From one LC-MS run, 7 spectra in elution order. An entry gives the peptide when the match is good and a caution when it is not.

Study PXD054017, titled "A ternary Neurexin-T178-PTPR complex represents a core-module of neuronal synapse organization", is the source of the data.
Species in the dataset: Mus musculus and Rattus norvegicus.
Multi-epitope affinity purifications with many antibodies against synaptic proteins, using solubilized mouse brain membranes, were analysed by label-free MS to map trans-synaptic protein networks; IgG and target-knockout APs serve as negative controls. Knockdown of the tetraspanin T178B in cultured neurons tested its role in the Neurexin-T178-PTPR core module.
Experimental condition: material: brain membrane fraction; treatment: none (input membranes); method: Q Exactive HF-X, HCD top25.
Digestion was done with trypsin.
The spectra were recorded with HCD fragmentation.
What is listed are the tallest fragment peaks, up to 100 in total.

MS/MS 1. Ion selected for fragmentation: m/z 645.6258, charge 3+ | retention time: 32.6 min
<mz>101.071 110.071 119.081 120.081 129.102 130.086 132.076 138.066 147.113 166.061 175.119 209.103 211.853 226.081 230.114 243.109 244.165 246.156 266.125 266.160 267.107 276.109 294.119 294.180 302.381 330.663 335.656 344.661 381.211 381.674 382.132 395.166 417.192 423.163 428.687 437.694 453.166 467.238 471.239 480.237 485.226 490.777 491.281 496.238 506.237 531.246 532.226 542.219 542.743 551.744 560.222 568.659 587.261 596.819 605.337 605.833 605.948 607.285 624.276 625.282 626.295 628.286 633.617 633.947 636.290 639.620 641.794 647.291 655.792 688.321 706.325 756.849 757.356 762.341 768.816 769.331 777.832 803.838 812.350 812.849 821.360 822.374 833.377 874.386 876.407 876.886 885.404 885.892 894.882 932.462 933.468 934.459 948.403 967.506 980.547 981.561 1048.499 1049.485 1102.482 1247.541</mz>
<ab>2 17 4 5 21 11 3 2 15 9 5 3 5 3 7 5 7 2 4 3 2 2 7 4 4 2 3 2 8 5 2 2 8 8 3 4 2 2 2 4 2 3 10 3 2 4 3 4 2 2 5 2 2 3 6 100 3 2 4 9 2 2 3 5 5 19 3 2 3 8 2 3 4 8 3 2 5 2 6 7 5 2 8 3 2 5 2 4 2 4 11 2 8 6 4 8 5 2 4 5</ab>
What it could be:
#1 [+27.9949]-HQEHKGEIDAHEDSFK (moderate)
Peaks accounted for: y(1) at 147.113; y(2) at 294.180; y(3) at 381.211; y(4) at 496.238; y(5) at 625.282; y(6) at 762.341; y(6)²⁺ at 381.674; y(7) at 833.377; y(7)²⁺ at 417.192; y(8) at 948.403; y(9)²⁺ at 531.246; y(11) at 1247.541; y(11)²⁺ at 624.276; y(13)²⁺ at 756.849; y(15)²⁺ at 885.404; b(1) at 166.061; b(2) at 294.119; b(3) at 423.163; b(4) at 560.222; b(5) at 688.321; b(5)²⁺ at 344.661; b(7) at 874.386; b(7)²⁺ at 437.694; b(9) at 1102.482; b(9)²⁺ at 551.744; b(10)²⁺ at 587.261; b(11)²⁺ at 655.792; b(13)²⁺ at 777.832; b(15)²⁺ at 894.882; y(1)-H2O at 129.102; y(1)-NH3 at 130.086; y(15)-H2O²⁺ at 876.407; y(15)-NH3²⁺ at 876.886; b(2)-H2O at 276.109; b(5)-H2O²⁺ at 335.656; b(7)-H2O²⁺ at 428.687; b(8)-H2O²⁺ at 485.226; b(9)-H2O²⁺ at 542.743; b(11)-NH3²⁺ at 647.291; b(13)-H2O²⁺ at 768.816; b(14)-H2O²⁺ at 812.350; a(1) at 138.066; a(2) at 266.125; a(3) at 395.166; a(4) at 532.226; p-H2O³⁺ at 639.620; int AH at 209.103; int HK at 266.160; int EH at 267.107; int HED at 382.132; int DAHE at 453.166; Q immonium at 101.071; H immonium at 110.071; F immonium at 120.081; y(5)+i at 626.295; y(13)²⁺+i at 757.356; b(13)-H2O²⁺+i at 769.331; b(14)-H2O²⁺+i at 812.849; y(15)²⁺+i at 885.892

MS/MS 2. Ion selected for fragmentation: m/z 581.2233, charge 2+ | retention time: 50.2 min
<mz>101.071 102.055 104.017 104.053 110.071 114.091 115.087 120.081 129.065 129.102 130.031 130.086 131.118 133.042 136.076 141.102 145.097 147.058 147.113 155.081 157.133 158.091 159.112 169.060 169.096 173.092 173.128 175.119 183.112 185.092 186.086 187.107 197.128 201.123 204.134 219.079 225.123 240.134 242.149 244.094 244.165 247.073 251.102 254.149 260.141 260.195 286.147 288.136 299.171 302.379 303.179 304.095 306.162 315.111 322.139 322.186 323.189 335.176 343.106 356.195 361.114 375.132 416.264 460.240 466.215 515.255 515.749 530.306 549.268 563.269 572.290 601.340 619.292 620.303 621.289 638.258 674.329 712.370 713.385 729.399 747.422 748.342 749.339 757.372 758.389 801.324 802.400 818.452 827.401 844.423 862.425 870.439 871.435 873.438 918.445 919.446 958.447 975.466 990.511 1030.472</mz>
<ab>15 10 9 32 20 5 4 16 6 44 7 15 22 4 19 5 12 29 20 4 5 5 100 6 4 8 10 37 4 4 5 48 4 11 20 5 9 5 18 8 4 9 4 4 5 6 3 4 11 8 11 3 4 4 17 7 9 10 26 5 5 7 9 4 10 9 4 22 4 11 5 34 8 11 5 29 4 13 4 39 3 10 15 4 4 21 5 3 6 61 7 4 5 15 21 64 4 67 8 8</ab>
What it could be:
#1 EGC[+71.0371]YGDMMGK (moderate)
Peaks accounted for: y(1) at 147.113; y(2) at 204.134; y(3) at 335.176; y(4) at 466.215; y(6) at 638.258; y(7) at 801.324; b(3) at 361.114; y(1)-H2O at 129.102; y(1)-NH3 at 130.086; y(2)-NH3 at 187.107; b(2)-H2O at 169.060; b(3)-H2O at 343.106; a(1) at 102.055; int GDM at 304.095; M immonium at 104.053; Y immonium at 136.076

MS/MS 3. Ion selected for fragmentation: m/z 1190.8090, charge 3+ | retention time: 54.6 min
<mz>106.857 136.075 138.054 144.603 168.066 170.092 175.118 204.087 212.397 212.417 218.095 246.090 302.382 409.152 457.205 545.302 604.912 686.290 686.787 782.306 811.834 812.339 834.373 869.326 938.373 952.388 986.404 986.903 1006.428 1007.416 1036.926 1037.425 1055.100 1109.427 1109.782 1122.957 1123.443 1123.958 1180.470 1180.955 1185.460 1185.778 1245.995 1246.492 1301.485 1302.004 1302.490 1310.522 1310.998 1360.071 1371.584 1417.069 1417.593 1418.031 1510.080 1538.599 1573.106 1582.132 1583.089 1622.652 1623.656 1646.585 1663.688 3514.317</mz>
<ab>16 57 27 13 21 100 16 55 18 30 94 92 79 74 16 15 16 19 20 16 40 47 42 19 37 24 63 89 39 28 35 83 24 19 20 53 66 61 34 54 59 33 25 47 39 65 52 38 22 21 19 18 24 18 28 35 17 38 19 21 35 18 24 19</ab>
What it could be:
#1 NMYSGGENVQMN[+0.9840]GDTPHDGGHGGGGHGDC[+57.0215]EELQR (strong)
Peaks accounted for: y(1) at 175.118; y(4) at 545.302; y(6) at 834.373; y(8) at 1006.428; y(13) at 1371.584; y(13)²⁺ at 686.290; y(16) at 1622.652; y(16)²⁺ at 811.834; y(19)²⁺ at 986.404; y(20)²⁺ at 1036.926; y(22)²⁺ at 1122.957; y(23)²⁺ at 1180.470; y(24)²⁺ at 1245.995; b(2) at 246.090; b(3) at 409.152; b(9) at 952.388; y(25)-NH3²⁺ at 1301.485; y(31)-NH3²⁺ at 1573.106; b(27)-H2O²⁺ at 1302.490; a(2) at 218.095; Y immonium at 136.075; y(13)²⁺+i at 686.787; y(16)²⁺+i at 812.339; y(19)²⁺+i at 986.903; y(8)+i at 1007.416; y(20)²⁺+i at 1037.425; y(22)²⁺+i at 1123.443; y(22)²⁺+2i at 1123.958; y(23)²⁺+i at 1180.955; y(24)²⁺+i at 1246.492; y(25)-NH3²⁺+i at 1302.004; y(16)+i at 1623.656

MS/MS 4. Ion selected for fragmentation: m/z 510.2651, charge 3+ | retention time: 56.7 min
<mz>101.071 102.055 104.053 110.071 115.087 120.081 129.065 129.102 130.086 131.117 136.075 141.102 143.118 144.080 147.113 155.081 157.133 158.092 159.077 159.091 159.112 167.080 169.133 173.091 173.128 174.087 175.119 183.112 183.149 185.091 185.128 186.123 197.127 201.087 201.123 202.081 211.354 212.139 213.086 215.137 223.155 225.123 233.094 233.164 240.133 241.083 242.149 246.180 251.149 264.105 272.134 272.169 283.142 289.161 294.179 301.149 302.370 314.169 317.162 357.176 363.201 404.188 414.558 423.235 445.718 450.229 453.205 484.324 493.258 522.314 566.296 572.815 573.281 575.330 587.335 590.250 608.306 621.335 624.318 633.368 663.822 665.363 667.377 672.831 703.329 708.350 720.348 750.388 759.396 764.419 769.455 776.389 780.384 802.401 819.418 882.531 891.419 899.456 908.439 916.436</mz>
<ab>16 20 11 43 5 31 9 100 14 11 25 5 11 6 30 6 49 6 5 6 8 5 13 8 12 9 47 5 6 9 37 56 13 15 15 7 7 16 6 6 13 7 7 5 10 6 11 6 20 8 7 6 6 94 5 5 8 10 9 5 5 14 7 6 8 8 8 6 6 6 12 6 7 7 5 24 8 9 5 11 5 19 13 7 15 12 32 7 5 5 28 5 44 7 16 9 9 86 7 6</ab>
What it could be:
#1 IAEMGKPVLGEN[+0.9840]NR (very strong)
Peaks accounted for: y(1) at 175.119; y(2) at 289.161; y(3) at 404.188; y(5) at 590.250; y(6) at 703.329; y(7) at 802.401; y(8) at 899.456; y(8)²⁺ at 450.229; y(11)²⁺ at 608.306; y(12)²⁺ at 672.831; y(13)²⁺ at 708.350; b(2) at 185.128; b(3) at 314.169; y(1)-NH3 at 158.092; y(2)-NH3 at 272.134; y(12)-H2O²⁺ at 663.822; a(2) at 157.133; int MGK at 317.162; E immonium at 102.055; M immonium at 104.053

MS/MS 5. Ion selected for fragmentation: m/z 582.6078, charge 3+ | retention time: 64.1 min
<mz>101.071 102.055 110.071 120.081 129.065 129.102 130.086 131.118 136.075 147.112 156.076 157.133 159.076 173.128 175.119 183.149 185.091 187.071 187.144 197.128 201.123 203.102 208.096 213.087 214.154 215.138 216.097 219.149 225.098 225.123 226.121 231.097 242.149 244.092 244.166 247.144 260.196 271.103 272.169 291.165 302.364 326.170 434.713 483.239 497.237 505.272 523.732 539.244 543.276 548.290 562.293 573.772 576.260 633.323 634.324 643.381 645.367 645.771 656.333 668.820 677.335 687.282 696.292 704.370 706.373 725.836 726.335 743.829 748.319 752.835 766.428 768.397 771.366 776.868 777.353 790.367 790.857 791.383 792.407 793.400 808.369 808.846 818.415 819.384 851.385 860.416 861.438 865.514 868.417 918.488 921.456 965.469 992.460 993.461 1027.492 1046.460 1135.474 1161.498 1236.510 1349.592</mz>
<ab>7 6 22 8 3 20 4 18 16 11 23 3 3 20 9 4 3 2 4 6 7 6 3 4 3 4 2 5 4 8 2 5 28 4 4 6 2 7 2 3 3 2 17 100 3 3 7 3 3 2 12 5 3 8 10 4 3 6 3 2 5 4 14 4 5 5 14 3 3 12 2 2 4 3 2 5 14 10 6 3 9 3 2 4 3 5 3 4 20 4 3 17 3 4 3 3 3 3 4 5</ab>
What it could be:
#1 LQITEN[+0.9840]GEFRNTADH (weak)
Peaks accounted for: y(1) at 156.076; y(2) at 271.103; y(9) at 1046.460; y(9)²⁺ at 523.732; y(10) at 1161.498; y(11)²⁺ at 645.771; y(12)²⁺ at 696.292; y(13)²⁺ at 752.835; b(2) at 242.149; y(12)-H2O²⁺ at 687.282; y(13)-H2O²⁺ at 743.829; b(2)-NH3 at 225.123; a(2) at 214.154; Q immonium at 101.071; E immonium at 102.055; H immonium at 110.071; F immonium at 120.081

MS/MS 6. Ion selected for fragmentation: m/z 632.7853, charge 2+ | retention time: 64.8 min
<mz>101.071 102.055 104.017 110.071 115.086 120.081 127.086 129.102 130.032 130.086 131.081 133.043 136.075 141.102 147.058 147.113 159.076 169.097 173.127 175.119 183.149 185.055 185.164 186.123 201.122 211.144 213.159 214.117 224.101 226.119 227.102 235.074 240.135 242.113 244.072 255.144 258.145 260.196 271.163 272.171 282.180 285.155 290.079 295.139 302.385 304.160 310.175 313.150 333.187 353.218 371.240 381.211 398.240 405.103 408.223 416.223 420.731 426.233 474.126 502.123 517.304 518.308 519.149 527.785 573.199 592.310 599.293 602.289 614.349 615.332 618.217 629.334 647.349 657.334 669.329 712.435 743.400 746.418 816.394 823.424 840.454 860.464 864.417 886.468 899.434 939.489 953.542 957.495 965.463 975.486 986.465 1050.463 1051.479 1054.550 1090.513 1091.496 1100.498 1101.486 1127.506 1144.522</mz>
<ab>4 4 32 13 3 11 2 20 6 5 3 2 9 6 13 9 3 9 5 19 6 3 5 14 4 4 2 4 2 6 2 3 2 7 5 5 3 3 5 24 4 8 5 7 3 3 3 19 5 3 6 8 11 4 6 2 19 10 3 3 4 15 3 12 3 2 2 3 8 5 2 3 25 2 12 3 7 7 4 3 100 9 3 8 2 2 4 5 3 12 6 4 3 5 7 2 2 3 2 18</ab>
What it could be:
#1 C[+71.0371]DDNVEFVPR (strong)
Peaks accounted for: y(1) at 175.119; y(2) at 272.171; y(3) at 371.240; y(4) at 518.308; y(5) at 647.349; y(6) at 746.418; y(7) at 860.464; y(8) at 975.486; y(9) at 1090.513; b(2) at 290.079; b(3) at 405.103; b(4) at 519.149; b(5) at 618.217; y(2)-NH3 at 255.144; y(5)-H2O at 629.334; b(4)-NH3 at 502.123; a(1) at 147.058; E immonium at 102.055; F immonium at 120.081

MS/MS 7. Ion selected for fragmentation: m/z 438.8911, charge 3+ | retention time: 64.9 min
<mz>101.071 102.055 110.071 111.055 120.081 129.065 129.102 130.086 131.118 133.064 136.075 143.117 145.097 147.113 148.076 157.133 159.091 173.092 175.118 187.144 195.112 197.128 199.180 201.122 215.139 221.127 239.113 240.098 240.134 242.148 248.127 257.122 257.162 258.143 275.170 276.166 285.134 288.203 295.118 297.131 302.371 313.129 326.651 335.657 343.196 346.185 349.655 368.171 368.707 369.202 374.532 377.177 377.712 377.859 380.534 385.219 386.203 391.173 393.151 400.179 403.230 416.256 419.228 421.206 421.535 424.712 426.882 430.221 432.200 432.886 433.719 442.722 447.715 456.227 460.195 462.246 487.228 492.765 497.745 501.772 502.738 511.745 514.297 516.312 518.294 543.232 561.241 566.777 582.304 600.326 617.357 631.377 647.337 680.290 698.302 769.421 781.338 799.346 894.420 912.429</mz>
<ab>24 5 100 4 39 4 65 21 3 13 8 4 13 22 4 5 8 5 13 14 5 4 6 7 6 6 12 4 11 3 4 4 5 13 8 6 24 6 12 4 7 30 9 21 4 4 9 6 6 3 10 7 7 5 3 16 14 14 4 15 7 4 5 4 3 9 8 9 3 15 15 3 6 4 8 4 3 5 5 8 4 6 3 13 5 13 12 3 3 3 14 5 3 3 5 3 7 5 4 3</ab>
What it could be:
#1 [+27.9949]-FHFTHTIQQK (strong)
Peaks accounted for: y(1) at 147.113; y(2) at 275.170; y(3) at 403.230; y(4) at 516.312; y(5) at 617.357; y(6)²⁺ at 377.712; y(8)²⁺ at 501.772; y(9)³⁺ at 380.534; b(2) at 313.129; b(3) at 460.195; b(4) at 561.241; b(5) at 698.302; b(5)²⁺ at 349.655; b(6) at 799.346; b(6)²⁺ at 400.179; b(7) at 912.429; y(1)-H2O at 129.102; y(1)-NH3 at 130.086; y(2)-H2O at 257.162; y(2)-NH3 at 258.143; y(3)-H2O at 385.219; y(3)-NH3 at 386.203; y(5)-NH3 at 600.326; y(6)-H2O²⁺ at 368.707; y(6)-NH3²⁺ at 369.202; y(7)-H2O²⁺ at 419.228; y(8)-H2O²⁺ at 492.765; b(2)-H2O at 295.118; b(4)-H2O at 543.232; b(5)-H2O at 680.290; b(6)-H2O at 781.338; b(6)-H2O²⁺ at 391.173; b(7)-H2O at 894.420; b(7)-H2O²⁺ at 447.715; b(8)-H2O²⁺ at 511.745; a(1) at 148.076; a(2) at 285.134; a(3) at 432.200; p-H2O³⁺ at 432.886; int TI-CO at 187.144; int TI-H2O at 197.128; int TI at 215.139; int TH at 239.113; int IQ at 242.148; int QQ at 257.122; int TIQ at 343.196; int FTHT at 487.228; Q immonium at 101.071; H immonium at 110.071; F immonium at 120.081